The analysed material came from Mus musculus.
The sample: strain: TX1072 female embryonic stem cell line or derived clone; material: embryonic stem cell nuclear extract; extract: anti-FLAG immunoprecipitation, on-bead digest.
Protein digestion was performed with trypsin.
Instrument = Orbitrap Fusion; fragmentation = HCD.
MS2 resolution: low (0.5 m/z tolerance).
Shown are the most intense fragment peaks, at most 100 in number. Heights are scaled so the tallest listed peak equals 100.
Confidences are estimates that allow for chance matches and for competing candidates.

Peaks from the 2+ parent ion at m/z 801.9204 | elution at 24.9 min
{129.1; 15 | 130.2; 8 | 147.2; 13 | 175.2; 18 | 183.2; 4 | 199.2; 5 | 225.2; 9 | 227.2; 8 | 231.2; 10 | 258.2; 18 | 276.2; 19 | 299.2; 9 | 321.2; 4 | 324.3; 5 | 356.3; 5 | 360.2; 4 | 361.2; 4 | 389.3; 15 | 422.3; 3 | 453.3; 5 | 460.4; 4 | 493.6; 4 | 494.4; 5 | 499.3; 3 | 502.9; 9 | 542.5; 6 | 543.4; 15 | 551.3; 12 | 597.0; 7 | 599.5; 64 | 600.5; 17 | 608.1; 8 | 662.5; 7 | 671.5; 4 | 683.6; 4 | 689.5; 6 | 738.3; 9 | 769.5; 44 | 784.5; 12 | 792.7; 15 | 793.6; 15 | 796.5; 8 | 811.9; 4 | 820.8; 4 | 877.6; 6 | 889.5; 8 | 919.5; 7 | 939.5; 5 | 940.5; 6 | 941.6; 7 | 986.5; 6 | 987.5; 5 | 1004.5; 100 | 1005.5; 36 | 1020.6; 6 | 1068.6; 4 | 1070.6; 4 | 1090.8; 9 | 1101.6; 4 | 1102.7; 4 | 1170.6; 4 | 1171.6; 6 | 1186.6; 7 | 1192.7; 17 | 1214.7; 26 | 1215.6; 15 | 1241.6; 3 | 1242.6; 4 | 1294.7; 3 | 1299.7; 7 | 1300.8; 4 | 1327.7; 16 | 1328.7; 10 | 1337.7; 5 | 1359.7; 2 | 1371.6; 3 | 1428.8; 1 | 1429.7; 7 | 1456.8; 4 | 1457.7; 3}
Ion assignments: 1004.5: b9 | 599.5: y5 | 1005.5: b9 isotope | 1214.7: b11 | 276.2: y2 | 258.2: y2-H2O | 600.5: y5 isotope | 1327.7: b12 | 1215.6: b11 isotope | 129.1: y1-H2O | 389.3: y3 | 792.7: prec-H2O^2 | 147.2: y1 | 551.3: b10^2 | 1328.7: b12 isotope | 502.9: b9^2 | 608.1: b11^2 | 889.5: b8 | 227.2: b2-NH3 | 941.6: y8 | 662.5: b6 | 1186.6: a11 | 1299.7: a12 | 986.5: b9-H2O | 1171.6: y10 | 1070.6: y9 | 1101.6: b10 | 1456.8: b13 | 1457.7: b13 isotope | 1359.7: y12 | 1428.8: a13
Peptide: SRSTTELNDPLIEK [99%]
Cleavages seen: 10 of 13 | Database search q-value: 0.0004 | Species: Mus musculus | Neutral mass: 1601.826 Da | Order not fixed by the main ion series: S1-R2, S3-T4, L7-N8